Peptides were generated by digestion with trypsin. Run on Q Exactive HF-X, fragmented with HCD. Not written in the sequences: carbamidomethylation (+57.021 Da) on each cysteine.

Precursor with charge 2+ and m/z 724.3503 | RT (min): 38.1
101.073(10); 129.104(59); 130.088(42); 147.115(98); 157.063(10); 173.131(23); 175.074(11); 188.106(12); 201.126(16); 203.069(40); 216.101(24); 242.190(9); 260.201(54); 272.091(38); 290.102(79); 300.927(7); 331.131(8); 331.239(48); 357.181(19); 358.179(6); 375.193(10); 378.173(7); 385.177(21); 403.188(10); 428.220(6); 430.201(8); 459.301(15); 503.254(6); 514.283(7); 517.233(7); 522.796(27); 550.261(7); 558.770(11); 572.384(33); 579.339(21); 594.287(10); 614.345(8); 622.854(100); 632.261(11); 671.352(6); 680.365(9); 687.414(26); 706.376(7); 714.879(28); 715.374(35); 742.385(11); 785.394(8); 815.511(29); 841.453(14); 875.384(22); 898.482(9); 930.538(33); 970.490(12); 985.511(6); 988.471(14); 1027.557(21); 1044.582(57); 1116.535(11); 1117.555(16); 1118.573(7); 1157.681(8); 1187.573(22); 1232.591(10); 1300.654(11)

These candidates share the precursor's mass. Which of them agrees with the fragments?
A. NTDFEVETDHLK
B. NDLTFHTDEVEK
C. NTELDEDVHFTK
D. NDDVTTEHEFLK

Select A (NTDFEVETDHLK). The number of matched b and y ions is 9 for A, 1 for B, 3 for C and 2 for D.

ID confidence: firm
Assigned peaks: 129.104 y1-18 | 130.088 y1-17 | 147.115 y1 | 188.106 a2 | 216.101 b2 | 242.190 y2-18 | 260.201 y2 | 331.131 b3 | 742.385 y6 | 841.453 y7 | 970.490 y8 | 1117.555 y9 | 1232.591 y10
Apparently also in the isolation window: SDSLNDKDLQALK/2 at m/z 723.89, with 203.069 b2 | 290.102 b3 | 331.239 y3 | 403.188 b4 | 459.301 y4 | 517.233 b5 | 572.384 y5 | 632.261 b6 | 687.414 y6 | 815.511 y7 | 875.384 b8 | 930.538 y8 | 988.471 b9 | 1044.582 y9 | 1116.535 b10 | 1187.573 b11 | 1300.654 b12